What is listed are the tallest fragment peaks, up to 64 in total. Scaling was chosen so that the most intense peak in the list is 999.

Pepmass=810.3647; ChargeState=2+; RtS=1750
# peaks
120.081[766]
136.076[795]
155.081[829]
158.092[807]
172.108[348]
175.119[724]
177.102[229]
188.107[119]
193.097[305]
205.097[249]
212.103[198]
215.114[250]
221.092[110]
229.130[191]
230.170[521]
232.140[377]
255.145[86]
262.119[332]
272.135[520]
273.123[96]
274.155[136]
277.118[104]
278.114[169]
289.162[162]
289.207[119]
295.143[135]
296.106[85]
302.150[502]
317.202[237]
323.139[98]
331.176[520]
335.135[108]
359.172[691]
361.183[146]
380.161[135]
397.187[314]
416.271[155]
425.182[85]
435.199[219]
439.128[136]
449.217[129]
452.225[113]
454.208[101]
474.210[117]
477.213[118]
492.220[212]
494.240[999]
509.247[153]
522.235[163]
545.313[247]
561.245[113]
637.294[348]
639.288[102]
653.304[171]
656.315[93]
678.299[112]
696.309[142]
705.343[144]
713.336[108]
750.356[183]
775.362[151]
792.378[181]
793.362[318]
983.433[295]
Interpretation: (tmt)-SVEC(cam)YDFEEGR
Estimated confidence: confident, 99%
Chemical formula: C66[13C]4H103N16[15N]O25S
Monoisotopic mass: 1618.7136 Da
Bonds covered: 8 of 10
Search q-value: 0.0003
Order taken from the database: Y5-D6, F7-E8
Peak labels: y1-NH3 158.09, immonium Y 136.08, immonium F 120.08, y1 175.12, tag ion 230.17, y2 232.14, y5 637.29, b6 983.43, y2-NH3 215.11, b3 545.31, b1 317.20, b2 416.27, y3 361.18, b4 705.34, internal C(cam)YD 439.13, a1 289.21

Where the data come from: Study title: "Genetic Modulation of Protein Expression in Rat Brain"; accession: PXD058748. Sample origin: Rattus norvegicus. Experimental condition: material: whole brain. The digesting enzyme was trypsin. Instrument = Orbitrap Fusion; fragmentation = HCD.